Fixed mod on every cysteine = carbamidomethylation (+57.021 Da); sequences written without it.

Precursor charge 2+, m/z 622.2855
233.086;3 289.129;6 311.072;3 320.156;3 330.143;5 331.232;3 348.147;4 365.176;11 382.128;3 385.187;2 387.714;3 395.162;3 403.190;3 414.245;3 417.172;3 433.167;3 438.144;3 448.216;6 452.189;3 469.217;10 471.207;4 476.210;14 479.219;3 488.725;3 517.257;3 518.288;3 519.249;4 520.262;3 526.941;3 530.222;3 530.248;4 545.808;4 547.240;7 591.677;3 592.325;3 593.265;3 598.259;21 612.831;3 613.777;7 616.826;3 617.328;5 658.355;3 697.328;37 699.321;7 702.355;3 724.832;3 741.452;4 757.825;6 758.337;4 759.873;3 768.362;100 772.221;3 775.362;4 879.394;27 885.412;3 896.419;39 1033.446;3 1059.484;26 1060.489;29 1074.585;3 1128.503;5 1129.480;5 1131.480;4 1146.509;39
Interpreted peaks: 289.129 is y2-NH3 | 320.156 is a3 | 330.143 is b3-H2O | 348.147 is b3 | 448.216 is a4 | 452.189 is y3-NH3 | 469.217 is y3 | 476.210 is b4 | 519.249 is a5 | 530.222 is b5-NH3 | 530.248 is y8(2+) | 547.240 is b5 | 598.259 is y4 | 613.777 is prec-NH3(2+) | 697.328 is y5 | 758.337 is b7-NH3 | 768.362 is y6 | 775.362 is b7 | 879.394 is y7-NH3 | 896.419 is y7 | 1059.484 is y8 | 1060.489 is y8+i | 1128.503 is y9-H2O | 1129.480 is y9-NH3 | 1146.509 is y9
Match: PSYQAVEYMR (prob. 99%)
Modifications: none; Calculated mass: 1242.5703 Da; Intensity explained: 76%; Backbone bonds with an ion: 7 of 9; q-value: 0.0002; Precursor neutral mass: 1242.556 Da; Specificity: one end was not made by the enzyme

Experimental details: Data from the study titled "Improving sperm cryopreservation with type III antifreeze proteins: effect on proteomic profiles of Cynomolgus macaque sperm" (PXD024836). The sample: organism: Macaca fascicularis; material: sperm. Enzyme used for proteolysis: trypsin. The instrument in this experiment was timsTOF Pro.